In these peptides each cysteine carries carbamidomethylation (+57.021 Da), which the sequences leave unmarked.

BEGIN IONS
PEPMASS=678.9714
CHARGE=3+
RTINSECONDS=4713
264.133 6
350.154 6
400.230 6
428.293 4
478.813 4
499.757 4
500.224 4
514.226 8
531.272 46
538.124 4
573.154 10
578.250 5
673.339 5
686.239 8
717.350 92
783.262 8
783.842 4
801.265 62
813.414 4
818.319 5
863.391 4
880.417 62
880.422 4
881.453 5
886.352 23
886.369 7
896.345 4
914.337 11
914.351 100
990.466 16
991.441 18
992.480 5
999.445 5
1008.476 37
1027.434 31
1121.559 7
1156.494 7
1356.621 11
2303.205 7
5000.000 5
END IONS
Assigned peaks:
400.23  y3 +QPR
531.27  y4 +M
717.35  y5 +W
880.42  y6 +Y
1008.48  y7 +Q
1121.56  y8 +I
573.15  b4
686.24  b5 +L
801.27  b6 +D
914.35  b7 +L
1027.43  b8 +I
514.23  b8^2
578.25  b9^2 +Q
863.39  y6-17
991.44  y7-17
783.26  b6-18
896.35  b7-18
886.35  a7
999.45  a8
Best match: CCHDLDLIQYWMQPR (99%)
Modified residues: only the fixed ones; Molecular formula: C88H131N25O25S3; Explained intensity: 81%; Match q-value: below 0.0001; Measured neutral mass: 2033.892 Da; Stretches of unproven order: C1-D4, Q13-R15

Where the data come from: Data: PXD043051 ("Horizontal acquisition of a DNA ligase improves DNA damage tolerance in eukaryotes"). Sample origin: Adineta vaga. Protein digestion was performed with trypsin. Tandem mass spectra were obtained on timsTOF Pro.